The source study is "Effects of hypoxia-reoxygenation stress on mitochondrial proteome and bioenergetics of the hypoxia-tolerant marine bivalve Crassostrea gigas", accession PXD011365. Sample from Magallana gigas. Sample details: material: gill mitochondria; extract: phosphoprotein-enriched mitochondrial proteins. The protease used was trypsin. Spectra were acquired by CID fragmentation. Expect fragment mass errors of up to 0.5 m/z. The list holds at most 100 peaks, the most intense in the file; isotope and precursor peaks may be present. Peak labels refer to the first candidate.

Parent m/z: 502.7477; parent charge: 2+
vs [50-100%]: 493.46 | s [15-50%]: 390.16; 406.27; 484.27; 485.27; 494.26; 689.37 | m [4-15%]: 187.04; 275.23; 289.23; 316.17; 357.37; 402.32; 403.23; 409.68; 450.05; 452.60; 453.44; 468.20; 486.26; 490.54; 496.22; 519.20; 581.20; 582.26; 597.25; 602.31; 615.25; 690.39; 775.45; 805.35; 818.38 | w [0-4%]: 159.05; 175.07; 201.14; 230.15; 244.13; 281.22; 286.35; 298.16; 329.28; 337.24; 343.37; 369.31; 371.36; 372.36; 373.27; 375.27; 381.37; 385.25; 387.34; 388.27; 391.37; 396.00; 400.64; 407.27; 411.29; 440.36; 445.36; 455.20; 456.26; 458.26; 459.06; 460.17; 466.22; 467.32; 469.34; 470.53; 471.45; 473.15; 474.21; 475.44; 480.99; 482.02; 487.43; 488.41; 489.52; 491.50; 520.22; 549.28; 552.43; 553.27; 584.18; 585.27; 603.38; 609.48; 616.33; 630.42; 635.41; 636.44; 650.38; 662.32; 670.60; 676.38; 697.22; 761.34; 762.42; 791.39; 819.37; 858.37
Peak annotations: y3 at 275.23, y4 at 390.16, y6 at 602.31, y7 at 689.37, y8 at 818.38, b2 at 187.04, b3 at 316.17, b4 at 403.23, b6 at 615.25, b9 at 858.37, b5-H2O at 484.27, b6-H2O at 597.25, a2 at 159.05, parent-H2O^2 at 493.46, y6 isotope at 603.38, b6 isotope at 616.33, y7 isotope at 690.39, y8 isotope at 819.37
Putative peptide: DAESVLN(+0.98)GAK (confident, 98%)
Mods: deamidation on N7
Calculated monoisotopic mass: 1003.4822 Da
Error: -1.4 ppm
Matched intensity: 47%
Backbone bonds with an ion: 6 of 9
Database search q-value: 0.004
Order taken from the database: D1-A2, V5-L6, G8-A9